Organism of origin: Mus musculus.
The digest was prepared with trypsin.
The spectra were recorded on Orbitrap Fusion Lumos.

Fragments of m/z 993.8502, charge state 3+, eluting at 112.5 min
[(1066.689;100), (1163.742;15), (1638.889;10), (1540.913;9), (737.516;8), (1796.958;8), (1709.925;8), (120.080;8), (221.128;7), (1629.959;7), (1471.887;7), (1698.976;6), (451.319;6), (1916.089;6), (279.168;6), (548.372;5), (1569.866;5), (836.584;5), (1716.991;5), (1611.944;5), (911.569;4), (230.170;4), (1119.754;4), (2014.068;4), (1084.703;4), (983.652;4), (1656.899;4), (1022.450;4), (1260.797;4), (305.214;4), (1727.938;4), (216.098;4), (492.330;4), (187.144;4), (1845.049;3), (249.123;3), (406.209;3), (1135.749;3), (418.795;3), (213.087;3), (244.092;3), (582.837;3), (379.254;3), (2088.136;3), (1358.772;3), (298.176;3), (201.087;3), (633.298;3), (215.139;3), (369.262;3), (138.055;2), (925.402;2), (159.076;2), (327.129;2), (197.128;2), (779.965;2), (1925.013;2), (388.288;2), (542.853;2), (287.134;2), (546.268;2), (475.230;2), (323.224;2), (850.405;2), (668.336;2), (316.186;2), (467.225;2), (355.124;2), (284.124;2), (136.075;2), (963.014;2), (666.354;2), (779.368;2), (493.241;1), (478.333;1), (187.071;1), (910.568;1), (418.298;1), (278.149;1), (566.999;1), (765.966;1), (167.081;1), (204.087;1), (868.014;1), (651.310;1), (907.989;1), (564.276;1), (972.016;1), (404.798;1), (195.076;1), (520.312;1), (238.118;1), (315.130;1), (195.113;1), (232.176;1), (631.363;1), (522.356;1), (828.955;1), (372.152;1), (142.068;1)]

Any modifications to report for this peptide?
Yes; a TMTpro tag on the N-terminus, a TMTpro tag on K1 and phosphorylation on T4.

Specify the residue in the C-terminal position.
L/I, that is, leucine or isoleucine.

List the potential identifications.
{"(tmtpro)-K(tmtpro)VFT(ph)PPPNSASQAGDAETLTFI": 0.99}

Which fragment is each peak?
279.168 is y2, 737.516 is b1, 369.262 is b1^2+, 836.584 is b2, 418.795 is b2^2+, 983.652 is b3, 492.330 is b3^2+, 582.837 is b4^2+, 631.363 is b5^2+, 1358.772 is b6, 1569.866 is b8, 1656.899 is b9, 828.955 is b9^2+, 1727.938 is b10, 907.989 is b11^2+, 972.016 is b12^2+, 2014.068 is b13, 1066.689 is b4-98, 1163.742 is b5-98, 1260.797 is b6-98, 1471.887 is b8-98, 1638.889 is b9-18, 779.965 is b9-98^2+, 1629.959 is b10-98, 1709.925 is b10-18, 1716.991 is b11-98, 1796.958 is b11-18, 1845.049 is b12-98, 1925.013 is b12-18, 963.014 is b12-18^2+, 1916.089 is b13-98, 2088.136 is b15-98, 159.076 is SA internal, 187.071 is DA internal, 187.144 is TL-28 internal, 195.113 is PP internal, 197.128 is TL-18 internal, 201.087 is AE internal, 215.139 is TL internal, 216.098 is SQ internal, 221.128 is TF-28 internal, 244.092 is AGD internal, 249.123 is TF internal, 287.134 is ASQ internal, 298.176 is TLT-18 internal, 315.130 is AGDA internal, 316.186 is TLT internal, 372.152 is QAGD internal, 406.209 is PPPN internal, 467.225 is PPNSA internal, 493.241 is PPPNS internal, 564.276 is PPPNSA internal, 120.080 is Imm-F, 305.214 is intact tag

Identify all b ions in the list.
b1, b2, b3, b4, b5, b6, b8, b9, b10, b11, b12 and b13.